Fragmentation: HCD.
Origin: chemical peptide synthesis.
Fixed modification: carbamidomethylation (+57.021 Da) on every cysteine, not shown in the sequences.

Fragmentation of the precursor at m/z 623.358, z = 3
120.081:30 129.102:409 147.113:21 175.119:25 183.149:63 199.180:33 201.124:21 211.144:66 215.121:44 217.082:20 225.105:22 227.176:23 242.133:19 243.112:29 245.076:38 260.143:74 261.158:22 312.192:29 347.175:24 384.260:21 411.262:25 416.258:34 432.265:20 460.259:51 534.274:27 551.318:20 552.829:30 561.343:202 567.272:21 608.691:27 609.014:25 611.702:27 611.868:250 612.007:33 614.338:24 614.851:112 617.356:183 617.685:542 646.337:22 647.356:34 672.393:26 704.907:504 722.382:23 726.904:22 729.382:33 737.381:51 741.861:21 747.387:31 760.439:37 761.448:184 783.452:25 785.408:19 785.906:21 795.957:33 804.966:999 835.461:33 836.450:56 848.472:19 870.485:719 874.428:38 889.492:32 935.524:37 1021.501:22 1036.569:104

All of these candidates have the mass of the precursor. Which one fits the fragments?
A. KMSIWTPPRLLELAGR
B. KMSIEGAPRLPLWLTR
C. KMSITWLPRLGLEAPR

Selected: A, KMSIWTPPRLLELAGR. The b and y ions that match come to 15 for A, 9 for B and 10 for C.

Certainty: near certain
Annotation: 804.97: y14++, 870.49: y15++, 617.69: p-NH3+++, 704.91: y12++, 611.87: y11++, 561.34: y10++, 761.45: y13++, 617.36: p-H2O+++, 260.14: b2+, 460.26: b4+, 416.26: y4+, 729.38: b6-H2O+, 795.96: y14-H2O++, 199.18: int LL-CO, 747.39: b6+, 552.83: y10-NH3++, 783.45: b13++, 175.12: y1+, 347.18: b3+, 227.18: int LL, 726.90: b12++, 646.34: b5+, 201.12: int SI, 432.27: a4+, 242.13: b2-H2O+